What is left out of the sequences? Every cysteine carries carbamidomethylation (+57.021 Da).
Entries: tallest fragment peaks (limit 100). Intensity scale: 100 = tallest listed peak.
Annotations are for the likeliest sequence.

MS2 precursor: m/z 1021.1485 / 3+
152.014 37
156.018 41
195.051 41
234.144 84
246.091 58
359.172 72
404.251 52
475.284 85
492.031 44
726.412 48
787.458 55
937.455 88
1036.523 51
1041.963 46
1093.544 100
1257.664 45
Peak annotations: [(234.144, "y2+"), (475.284, "y4+"), (246.091, "b2+"), (359.172, "b3+"), (1041.963, "y18-NH3++")]
Sequences that fit:
* MNITTRMNNYTGQSDFTLM[Oxidation]GFFIQSK (0.35)
* MNITTRM[Oxidation]NNYTGQSDFTLMGFFIQSK (0.20)
Localization is not certain.

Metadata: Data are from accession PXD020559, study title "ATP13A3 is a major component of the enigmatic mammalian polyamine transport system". The sample originates from Cricetulus griseus. Recorded for this sample: strain: CHO cells; material: cells; extract: membrane fraction. The proteins were cleaved with trypsin. Acquisition instrument: Q Exactive HF. Peaks come from MaxQuant's processed lists, in which most multiply charged fragments are given as 1+.